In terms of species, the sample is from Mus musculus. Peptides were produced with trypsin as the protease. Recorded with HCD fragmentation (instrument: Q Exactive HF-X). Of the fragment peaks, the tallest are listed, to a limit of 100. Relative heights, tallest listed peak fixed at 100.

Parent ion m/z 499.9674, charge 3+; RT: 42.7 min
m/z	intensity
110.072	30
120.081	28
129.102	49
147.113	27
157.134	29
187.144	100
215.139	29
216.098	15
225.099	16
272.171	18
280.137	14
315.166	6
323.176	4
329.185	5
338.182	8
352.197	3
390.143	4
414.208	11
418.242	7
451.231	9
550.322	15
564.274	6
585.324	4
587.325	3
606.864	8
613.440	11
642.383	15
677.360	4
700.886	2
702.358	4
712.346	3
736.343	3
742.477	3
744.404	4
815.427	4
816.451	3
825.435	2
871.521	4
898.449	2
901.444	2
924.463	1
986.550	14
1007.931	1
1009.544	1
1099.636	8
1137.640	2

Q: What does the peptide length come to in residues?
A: Peptide length = 13 residues.

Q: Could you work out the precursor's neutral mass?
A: Neutral mass: 1496.880 Da; formula: (m/z − 1.00728) × 3.

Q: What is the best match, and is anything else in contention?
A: TLALLDEEPKIKK
Probability: 99%

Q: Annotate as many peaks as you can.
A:
| m/z | ion |
|---|---|
| 129.102 | y1-18 |
| 147.113 | y1 |
| 187.144 | a2 |
| 215.139 | b2 |
| 550.322 | y9(2+) |
| 606.864 | y10(2+) |
| 613.440 | y5 |
| 642.383 | y11(2+) |
| 742.477 | y6 |
| 871.521 | y7 |
| 986.550 | y8 |
| 1099.636 | y9 |

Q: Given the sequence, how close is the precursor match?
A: Since the calculated m/z is 499.9677, the error works out to -0.7 ppm.

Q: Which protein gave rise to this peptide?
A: Replication factor C subunit 1 (Rfc1, P35601), residues 227 to 239.

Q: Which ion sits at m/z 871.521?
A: m/z 871.521 represents y7, namely the last 7 residues (EEPKIKK), charge 1+.

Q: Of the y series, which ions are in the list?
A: y1, y5, y6, y7, y8, y9, y10 and y11.